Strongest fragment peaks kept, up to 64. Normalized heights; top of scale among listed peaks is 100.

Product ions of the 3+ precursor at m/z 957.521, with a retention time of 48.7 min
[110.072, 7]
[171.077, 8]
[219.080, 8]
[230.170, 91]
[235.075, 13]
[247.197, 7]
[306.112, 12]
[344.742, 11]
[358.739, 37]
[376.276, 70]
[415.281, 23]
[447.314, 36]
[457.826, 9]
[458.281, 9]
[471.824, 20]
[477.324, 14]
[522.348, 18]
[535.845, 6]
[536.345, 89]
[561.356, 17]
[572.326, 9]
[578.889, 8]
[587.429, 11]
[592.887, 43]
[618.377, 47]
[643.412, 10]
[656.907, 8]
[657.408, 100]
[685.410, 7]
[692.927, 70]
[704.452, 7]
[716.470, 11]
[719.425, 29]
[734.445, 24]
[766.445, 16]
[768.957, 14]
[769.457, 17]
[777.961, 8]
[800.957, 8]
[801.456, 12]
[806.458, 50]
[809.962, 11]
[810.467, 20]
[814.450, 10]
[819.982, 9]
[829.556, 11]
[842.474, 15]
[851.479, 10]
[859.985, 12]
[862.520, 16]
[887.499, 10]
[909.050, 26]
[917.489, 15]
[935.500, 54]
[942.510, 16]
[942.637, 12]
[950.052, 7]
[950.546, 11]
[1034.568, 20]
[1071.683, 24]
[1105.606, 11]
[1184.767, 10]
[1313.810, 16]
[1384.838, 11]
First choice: [+229.1629]-K[+229.1629]ELLELEAM[+15.9949]SM[+15.9949]AVESTGNAK[+229.1629] (prob. 99%)
Formula: C114[13C]12H215N26[15N]3O41S2 | Theoretical neutral mass: 2869.5385 Da | Intensity explained: 75% | Protein match: Major vault protein (Mvp, Q9EQK5) | Protein positions: 704-723 | Stretches of unproven order: none
Peaks accounted for: 219.080: int AM[+15.9949]; 230.170: whole tag; 235.075: int M[+15.9949]S; 306.112: int AM[+15.9949]S; 358.739: b2(2+); 376.276: y1; 415.281: b3(2+); 447.314: y2; 471.824: b4(2+); 536.345: b5(2+); 561.356: y3; 587.429: b1; 592.887: b6(2+); 618.377: y4; 657.408: b7(2+); 692.927: b8(2+); 716.470: b2; 719.425: y5; 766.445: b9(2+); 800.957: b10-H2O(2+); 801.456: b10-H2O(2+) 13C; 806.458: y6; 809.962: b10(2+); 810.467: b10(2+) 13C; 829.556: b3; 917.489: y7-H2O; 935.500: y7; 942.637: b4; 1034.568: y8; 1071.683: b5; 1105.606: y9; 1184.767: b6; 1313.810: b7; 1384.838: b8

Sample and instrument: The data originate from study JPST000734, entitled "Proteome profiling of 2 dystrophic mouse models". organism=Mus musculus. Sample conditions: strain: C57BL/6 background; material: tibialis anterior muscle; health: mixed: healthy and Duchenne muscular dystrophy models; time: 16 weeks of age; multiplexed genotypes: wild type, mdx, mdx52 (3 mice each); fraction: IEF fraction 50. The peptides come from proteins digested with trypsin. The measurements used Q Exactive as the mass spectrometer and HCD for fragmentation.